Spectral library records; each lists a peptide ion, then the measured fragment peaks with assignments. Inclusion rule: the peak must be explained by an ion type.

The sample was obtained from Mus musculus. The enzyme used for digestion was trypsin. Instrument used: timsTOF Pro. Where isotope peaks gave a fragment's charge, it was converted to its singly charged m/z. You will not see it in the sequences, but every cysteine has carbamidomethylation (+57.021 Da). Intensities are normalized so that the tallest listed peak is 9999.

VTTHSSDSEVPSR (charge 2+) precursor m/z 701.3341
peak_mz=342.176 | height=112 | annotation=y3-NH3;
peak_mz=359.201 | height=449 | annotation=y3;
peak_mz=411.231 | height=482 | annotation=a4;
peak_mz=439.228 | height=399 | annotation=b4;
peak_mz=458.269 | height=680 | annotation=y4;
peak_mz=526.261 | height=449 | annotation=b5;
peak_mz=595.280 | height=160 | annotation=b6-H2O;
peak_mz=613.295 | height=230 | annotation=b6;
peak_mz=642.801 | height=152 | annotation=y12-H2O 2+;
peak_mz=656.334 | height=118 | annotation=y6-H2O;
peak_mz=674.343 | height=1031 | annotation=y6;
peak_mz=728.316 | height=164 | annotation=b7;
peak_mz=789.374 | height=655 | annotation=y7;
peak_mz=876.405 | height=1996 | annotation=y8;
peak_mz=944.398 | height=241 | annotation=b9;
peak_mz=945.409 | height=461 | annotation=y9-H2O;
peak_mz=963.439 | height=3103 | annotation=y9;
peak_mz=1043.465 | height=466 | annotation=b10;
peak_mz=1082.489 | height=602 | annotation=y10-H2O;
peak_mz=1100.496 | height=2500 | annotation=y10;
peak_mz=1140.502 | height=106 | annotation=b11;
peak_mz=1183.530 | height=1016 | annotation=y11-H2O;
peak_mz=1201.542 | height=2171 | annotation=y11;
peak_mz=1285.574 | height=305 | annotation=y12-NH3;
peak_mz=1302.588 | height=1335 | annotation=y12;
peak_mz=1401.660 | height=9999 | annotation=precursor
Conf.: near certain, 99%

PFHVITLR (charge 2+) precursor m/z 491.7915
peak_mz=271.172 | height=1892 | annotation=y2-NH3;
peak_mz=292.694 | height=767 | annotation=y5-NH3 2+;
peak_mz=369.735 | height=1991 | annotation=y6 2+;
peak_mz=382.187 | height=986 | annotation=b3;
peak_mz=384.203 | height=456 | annotation=internal FHV;
peak_mz=389.248 | height=1659 | annotation=y3;
peak_mz=484.331 | height=404 | annotation=y4-H2O;
peak_mz=502.333 | height=6913 | annotation=y4;
peak_mz=583.389 | height=480 | annotation=y5-H2O;
peak_mz=601.401 | height=9999 | annotation=y5;
peak_mz=721.433 | height=737 | annotation=y6-NH3;
peak_mz=738.455 | height=6210 | annotation=y6;
peak_mz=885.521 | height=2275 | annotation=y7
Conf.: near certain, 99%